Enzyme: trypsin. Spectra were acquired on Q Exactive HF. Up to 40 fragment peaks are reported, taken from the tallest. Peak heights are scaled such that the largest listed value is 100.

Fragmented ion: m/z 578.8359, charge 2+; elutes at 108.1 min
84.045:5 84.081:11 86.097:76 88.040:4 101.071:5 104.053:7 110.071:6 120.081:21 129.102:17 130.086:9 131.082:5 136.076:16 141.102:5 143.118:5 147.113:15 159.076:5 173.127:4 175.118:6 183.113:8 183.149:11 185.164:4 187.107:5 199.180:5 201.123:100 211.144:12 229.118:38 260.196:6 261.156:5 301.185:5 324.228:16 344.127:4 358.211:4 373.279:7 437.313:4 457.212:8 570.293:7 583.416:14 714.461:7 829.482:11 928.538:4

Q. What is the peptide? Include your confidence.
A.
1. DLVDMPLLIK (confidence 0.99)

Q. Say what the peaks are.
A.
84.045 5 unassigned
84.081 11 imm. K-17
86.097 76 imm. L/I
88.040 4 a1
101.071 5 unassigned
104.053 7 imm. M
110.071 6 unassigned
120.081 21 unassigned
129.102 17 y1-18
130.086 9 y1-17
131.082 5 unassigned
136.076 16 unassigned
141.102 5 unassigned
143.118 5 unassigned
147.113 15 y1
159.076 5 unassigned
173.127 4 unassigned
175.118 6 unassigned
183.113 8 unassigned
183.149 11 PL-28 internal
185.164 4 unassigned
187.107 5 unassigned
199.180 5 unassigned
201.123 100 a2
211.144 12 PL internal
229.118 38 b2
260.196 6 y2
261.156 5 unassigned
301.185 5 unassigned
324.228 16 PLL internal
344.127 4 DMP internal
358.211 4 unassigned
373.279 7 y3
437.313 4 PLLI internal
457.212 8 DMPL internal
570.293 7 unassigned
583.416 14 y5
714.461 7 y6
829.482 11 y7
928.538 4 unassigned

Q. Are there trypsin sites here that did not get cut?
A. No.

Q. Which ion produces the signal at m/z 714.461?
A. m/z: 714.461 | Ion: y6 | Description: the last 6 residues (MPLLIK), charge 1+

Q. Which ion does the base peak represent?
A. That peak, m/z 201.123, is a2: the first 2 residues (DL), charge 1+, minus CO.

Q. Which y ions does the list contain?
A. y1, y2, y3, y5, y6 and y7.